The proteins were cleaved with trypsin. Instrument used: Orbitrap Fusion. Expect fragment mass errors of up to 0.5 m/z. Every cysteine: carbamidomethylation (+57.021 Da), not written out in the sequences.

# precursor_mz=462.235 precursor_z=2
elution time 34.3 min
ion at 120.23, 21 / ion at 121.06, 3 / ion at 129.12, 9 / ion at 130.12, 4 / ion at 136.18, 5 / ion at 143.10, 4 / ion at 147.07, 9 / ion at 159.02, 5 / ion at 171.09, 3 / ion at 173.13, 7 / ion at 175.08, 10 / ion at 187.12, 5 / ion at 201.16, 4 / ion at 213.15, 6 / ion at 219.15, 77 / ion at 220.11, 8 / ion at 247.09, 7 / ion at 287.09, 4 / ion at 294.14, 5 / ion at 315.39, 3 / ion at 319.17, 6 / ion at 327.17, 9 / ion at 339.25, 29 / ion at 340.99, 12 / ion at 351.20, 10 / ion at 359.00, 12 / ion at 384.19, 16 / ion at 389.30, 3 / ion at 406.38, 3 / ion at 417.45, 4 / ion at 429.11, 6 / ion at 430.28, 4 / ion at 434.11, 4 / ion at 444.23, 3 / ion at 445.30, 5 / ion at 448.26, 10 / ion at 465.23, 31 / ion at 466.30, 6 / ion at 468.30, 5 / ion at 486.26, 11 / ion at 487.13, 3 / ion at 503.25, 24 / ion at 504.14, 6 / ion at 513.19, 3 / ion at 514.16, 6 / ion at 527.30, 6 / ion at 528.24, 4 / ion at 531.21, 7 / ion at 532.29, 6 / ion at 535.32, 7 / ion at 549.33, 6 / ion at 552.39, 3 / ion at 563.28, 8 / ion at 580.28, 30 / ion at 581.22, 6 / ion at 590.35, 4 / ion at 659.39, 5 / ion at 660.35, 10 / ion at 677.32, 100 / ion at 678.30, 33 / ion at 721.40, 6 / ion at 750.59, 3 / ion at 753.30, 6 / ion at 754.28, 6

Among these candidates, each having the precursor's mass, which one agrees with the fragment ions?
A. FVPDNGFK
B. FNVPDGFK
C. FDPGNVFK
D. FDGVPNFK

Answer: A
For the b and y ions, the match counts are 8 for A, 5 for B, 4 for C and 2 for D.

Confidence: confident
Annotation:
129.12	y1-H2O
147.07	y1
219.15	a2
247.09	b2
294.14	y2
327.17	b3-NH3
339.25	y6++
351.20	y3
448.26	y4-NH3
465.23	y4
466.30	y4 iso1
563.28	y5-NH3
580.28	y5
581.22	y5 iso1
659.39	y6-H2O
660.35	y6-NH3
677.32	y6
678.30	y6 iso1